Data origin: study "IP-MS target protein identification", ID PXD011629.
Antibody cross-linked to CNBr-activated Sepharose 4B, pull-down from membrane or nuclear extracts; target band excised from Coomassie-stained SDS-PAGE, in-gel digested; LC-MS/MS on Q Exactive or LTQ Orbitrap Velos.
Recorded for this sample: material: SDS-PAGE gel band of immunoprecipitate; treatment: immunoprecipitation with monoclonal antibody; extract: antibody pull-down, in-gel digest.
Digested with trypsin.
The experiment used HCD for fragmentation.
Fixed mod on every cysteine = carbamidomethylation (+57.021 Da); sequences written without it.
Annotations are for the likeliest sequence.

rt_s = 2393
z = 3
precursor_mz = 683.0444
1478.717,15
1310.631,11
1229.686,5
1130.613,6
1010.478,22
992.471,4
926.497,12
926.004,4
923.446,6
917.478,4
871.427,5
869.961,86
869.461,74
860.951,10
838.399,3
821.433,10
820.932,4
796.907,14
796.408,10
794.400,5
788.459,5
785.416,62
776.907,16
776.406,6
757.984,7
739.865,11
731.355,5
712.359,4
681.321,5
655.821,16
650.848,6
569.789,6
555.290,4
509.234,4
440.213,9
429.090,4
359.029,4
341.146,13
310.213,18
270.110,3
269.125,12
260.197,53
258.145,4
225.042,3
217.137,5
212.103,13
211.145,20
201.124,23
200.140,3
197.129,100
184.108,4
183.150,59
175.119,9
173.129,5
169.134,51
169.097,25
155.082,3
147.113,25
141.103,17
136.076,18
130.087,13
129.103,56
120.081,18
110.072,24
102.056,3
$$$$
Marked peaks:
mz,ion
102.056,E immonium
129.103,y(1)-H2O+
130.087,y(1)-NH3+
141.103,internal-PA-CO
147.113,y(1)+
169.097,internal-PA
169.134,a(2)+
183.150,internal-PI-CO
184.108,internal-PN-CO
197.129,b(2)+
211.145,internal-PI
212.103,internal-PN
258.145,internal-KE
260.197,y(2)+
310.213,b(3)+
341.146,internal-PNE
440.213,internal-PNEV
509.234,internal-PAPNE
776.406,y(13)-H2O++
776.907,y(13)-NH3++
785.416,y(13)++
788.459,y(6)+
820.932,y(14)++
860.951,y(15)-NH3++
869.461,y(15)++
869.961,y(15)++ isotope
926.004,y(16)++
1130.613,y(9)+
1229.686,y(10)+
Top hit: VPIPAPNEVLNDRKEDIK
Conf.: 99%
PTMs: none | Formula: C90H151N25O29 | Share of listed intensity explained: 71% | Cleavages seen: 9 of 17 | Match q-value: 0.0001 | Source protein: pre-mRNA 3' end processing protein WDR33 (WDR33, Q9C0J8) | Protein positions: 513-530 | Organism: Homo sapiens